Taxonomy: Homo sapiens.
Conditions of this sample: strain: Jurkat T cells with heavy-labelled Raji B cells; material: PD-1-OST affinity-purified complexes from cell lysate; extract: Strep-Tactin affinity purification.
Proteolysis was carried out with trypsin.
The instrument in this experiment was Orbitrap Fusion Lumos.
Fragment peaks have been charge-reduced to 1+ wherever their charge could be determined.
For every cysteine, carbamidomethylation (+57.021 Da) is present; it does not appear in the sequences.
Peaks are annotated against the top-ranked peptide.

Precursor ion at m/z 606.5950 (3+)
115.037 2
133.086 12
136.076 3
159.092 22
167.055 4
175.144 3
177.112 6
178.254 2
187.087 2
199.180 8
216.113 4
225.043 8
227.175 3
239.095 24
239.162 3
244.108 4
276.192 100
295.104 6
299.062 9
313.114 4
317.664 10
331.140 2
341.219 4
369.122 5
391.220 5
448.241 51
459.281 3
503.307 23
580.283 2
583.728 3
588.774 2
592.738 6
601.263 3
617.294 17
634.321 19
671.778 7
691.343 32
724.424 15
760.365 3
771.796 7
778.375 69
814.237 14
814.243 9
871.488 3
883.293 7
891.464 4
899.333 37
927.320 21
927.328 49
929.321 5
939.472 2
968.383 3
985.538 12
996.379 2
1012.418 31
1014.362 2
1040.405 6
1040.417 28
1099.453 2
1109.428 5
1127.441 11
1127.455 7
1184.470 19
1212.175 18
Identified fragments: y9 = 1012.418, y10 +D = 1127.441, y11 +G = 1184.470, y11(2+) = 592.738, b6 = 634.321, b6(2+) = 317.664, b7 +G = 691.343, y10-H2O = 1109.428, y11-H2O(2+) = 583.728, b6-NH3 = 617.294
Best candidate: SHSKPPGDEAGDAFDCK
Posterior probability: 60%
Alternatives: other 40%
Measured neutral mass: 1816.763 Da